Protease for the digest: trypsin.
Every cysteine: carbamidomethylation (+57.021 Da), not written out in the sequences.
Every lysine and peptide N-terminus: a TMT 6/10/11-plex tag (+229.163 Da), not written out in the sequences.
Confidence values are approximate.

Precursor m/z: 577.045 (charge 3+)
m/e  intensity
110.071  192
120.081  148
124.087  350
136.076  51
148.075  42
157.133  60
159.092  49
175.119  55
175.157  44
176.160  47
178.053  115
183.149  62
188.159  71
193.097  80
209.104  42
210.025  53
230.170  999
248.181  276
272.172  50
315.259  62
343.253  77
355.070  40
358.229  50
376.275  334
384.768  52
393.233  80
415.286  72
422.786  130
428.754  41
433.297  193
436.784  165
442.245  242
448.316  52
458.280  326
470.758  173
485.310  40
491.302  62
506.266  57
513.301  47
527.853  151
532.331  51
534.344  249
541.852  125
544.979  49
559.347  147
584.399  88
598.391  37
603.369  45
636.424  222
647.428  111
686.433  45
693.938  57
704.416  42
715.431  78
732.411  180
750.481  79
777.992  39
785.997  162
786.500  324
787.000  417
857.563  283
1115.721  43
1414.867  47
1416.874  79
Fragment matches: 230.170 -> tag ion, 315.259 -> a1, 343.253 -> b1, 376.275 -> y1, 415.286 -> y2-H2O, 433.297 -> y2, 436.784 -> b4++, 458.280 -> b2, 485.310 -> b5++, 534.344 -> y3, 541.852 -> b6++, 598.391 -> b7++, 636.424 -> y8++, 647.428 -> y4, 693.938 -> y9++, 857.563 -> y6
Match: LDGKPLLTGK, probability 99%
Mods: only the fixed ones
Chemical formula: C71[13C]12H144N15[15N]3O20
Explained intensity: 41%
Bond coverage: 8 of 9
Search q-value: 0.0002